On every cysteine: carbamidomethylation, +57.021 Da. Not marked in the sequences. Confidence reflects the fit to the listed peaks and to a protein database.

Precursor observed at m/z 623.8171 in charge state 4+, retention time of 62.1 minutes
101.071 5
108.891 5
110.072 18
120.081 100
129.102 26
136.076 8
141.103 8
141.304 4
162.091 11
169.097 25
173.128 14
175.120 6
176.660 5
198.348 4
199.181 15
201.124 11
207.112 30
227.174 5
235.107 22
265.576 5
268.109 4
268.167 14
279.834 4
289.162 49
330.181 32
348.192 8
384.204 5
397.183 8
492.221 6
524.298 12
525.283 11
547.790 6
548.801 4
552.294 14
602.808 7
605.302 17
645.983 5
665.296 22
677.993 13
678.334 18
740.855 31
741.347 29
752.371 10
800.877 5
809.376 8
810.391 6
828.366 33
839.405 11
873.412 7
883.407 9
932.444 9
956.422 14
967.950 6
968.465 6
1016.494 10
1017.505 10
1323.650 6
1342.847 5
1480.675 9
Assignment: FSILPAVFHPGNQKQYGGFDNR
Conf.: 0.99
PTMs: none | Calculated monoisotopic mass: 2491.2397 Da | Intensity explained: 69% | Cleavages seen: 12 of 21 | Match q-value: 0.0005 | Residues whose order the peaks leave open: F1-S2, V7-F8, P10-K14, G17-D20
Annotation: {"y1+ +R": 175.120, "y2+ +N": 289.162, "y6+": 665.296, "y7+ +Y": 828.366, "y8+ +Q": 956.422, "y13+": 1480.675, "y13++": 740.855, "y14++ +H": 809.376, "y16++ +VF": 932.444, "y17++ +A": 967.950, "y18++ +P": 1016.494, "y18+++": 677.993, "b2+ +FS": 235.107, "b3+ +I": 348.192, "y14-NH3++": 800.877, "b3-H2O+": 330.181, "a2+": 207.112, "internal-PA-CO": 141.103, "internal-PA": 169.097, "internal-SI-CO": 173.128, "internal-IL-CO": 199.181, "internal-SI": 201.124, "internal-IL": 227.174, "internal-PAV": 268.167, "internal-VFH": 384.204, "internal-PGNQ": 397.183, "internal-PAVFH": 552.294, "imm(Q)": 101.071, "imm(H)": 110.072, "imm(F)": 120.081, "imm(Y)": 136.076}

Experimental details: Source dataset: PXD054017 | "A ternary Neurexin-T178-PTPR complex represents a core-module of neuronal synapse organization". The study covers Mus musculus and Rattus norvegicus. Digestion protease: trypsin.